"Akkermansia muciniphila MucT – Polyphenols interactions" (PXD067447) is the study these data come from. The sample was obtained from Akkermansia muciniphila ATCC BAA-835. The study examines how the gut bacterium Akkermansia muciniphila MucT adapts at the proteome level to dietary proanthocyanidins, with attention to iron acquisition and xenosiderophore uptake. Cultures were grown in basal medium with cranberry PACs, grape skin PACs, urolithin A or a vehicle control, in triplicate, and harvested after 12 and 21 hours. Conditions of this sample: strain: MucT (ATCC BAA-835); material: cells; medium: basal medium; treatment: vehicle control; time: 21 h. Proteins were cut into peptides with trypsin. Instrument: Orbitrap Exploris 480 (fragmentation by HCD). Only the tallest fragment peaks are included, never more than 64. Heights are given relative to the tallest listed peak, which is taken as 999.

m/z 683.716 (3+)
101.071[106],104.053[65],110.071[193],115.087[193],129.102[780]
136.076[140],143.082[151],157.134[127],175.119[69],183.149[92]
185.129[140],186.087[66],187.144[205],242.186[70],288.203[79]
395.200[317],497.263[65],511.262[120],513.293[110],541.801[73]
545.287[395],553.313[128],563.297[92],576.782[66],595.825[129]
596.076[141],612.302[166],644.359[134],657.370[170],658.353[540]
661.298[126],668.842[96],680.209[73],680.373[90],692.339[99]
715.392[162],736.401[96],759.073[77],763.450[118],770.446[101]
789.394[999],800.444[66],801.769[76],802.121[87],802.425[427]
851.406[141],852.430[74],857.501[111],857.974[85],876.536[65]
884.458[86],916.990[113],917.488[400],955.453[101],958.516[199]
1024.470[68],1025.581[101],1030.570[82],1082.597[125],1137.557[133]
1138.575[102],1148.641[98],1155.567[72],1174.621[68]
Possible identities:
1) KNPVNPLIGSAGVSAVPMAAR (prob. 99%)
Formula: C89H153N27O26S | Protein: Sodium ion-translocating decarboxylase, beta subunit (Amuc_0204, B2UM99) | Location: 491-511 | Residues the ladder does not order: K1-N5, P6-L7, G9-A11, P17-A20
What each peak is: 104.053: immonium M, 175.119: y1, 545.287: y5, 553.313: b5, 644.359: y6, 715.392: y7, 763.450: b7, 802.425: y8, 857.974: b18-H2O^2, 876.536: b8, 884.458: y9-NH3, 958.516: y10, 1148.641: b12
Another precursor seems to contribute: AAGQQAIVSNREAGYALIKMPSGEIR, 4+, precursor 683.37. Ions: 143.082: b2, 288.203: y2, 658.353: y6, 789.394: y7, 917.488: y8, 1030.570: y9